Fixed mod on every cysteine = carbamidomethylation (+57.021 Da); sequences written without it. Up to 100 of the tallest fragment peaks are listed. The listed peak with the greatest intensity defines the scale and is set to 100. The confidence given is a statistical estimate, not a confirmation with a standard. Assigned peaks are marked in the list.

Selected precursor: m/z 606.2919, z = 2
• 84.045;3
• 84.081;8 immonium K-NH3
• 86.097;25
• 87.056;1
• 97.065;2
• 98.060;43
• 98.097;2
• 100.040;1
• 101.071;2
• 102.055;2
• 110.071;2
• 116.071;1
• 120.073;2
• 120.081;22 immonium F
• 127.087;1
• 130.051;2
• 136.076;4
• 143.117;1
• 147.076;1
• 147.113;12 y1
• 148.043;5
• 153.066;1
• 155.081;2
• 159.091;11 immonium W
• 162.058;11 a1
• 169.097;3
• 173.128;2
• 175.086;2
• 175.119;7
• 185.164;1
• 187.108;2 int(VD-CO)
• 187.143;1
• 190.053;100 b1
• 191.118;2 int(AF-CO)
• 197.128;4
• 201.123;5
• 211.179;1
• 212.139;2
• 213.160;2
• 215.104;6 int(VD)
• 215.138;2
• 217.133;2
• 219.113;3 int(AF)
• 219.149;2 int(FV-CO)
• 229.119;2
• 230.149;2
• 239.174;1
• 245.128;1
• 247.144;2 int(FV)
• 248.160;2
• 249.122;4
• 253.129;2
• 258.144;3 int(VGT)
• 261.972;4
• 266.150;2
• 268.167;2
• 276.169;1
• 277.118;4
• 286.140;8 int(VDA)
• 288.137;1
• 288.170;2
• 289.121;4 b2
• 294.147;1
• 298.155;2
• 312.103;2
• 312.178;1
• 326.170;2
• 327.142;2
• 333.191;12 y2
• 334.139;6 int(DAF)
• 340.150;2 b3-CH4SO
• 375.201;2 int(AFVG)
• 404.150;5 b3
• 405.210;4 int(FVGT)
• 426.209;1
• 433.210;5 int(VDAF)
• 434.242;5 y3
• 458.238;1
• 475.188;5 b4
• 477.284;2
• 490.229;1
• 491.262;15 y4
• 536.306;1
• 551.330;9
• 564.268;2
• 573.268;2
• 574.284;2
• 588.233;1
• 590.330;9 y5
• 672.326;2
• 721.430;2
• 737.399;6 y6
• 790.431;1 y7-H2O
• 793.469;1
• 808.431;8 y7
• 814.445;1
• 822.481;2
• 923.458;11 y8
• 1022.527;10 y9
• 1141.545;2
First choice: [Acetyl]-M[Oxidation]VDAFVGTWK
P(correct): 99%
Theoretical neutral mass: 1210.5692 Da
Error: +0.0 ppm
Bonds covered: 9 of 9
From protein: Fatty acid binding protein 3 (FABP3, A0A8C0P6B4)
Residues the ladder does not order: none

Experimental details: Taxonomy: Canis lupus familiaris. Peptides were generated by digestion with trypsin. MS/MS acquired on Q Exactive Plus.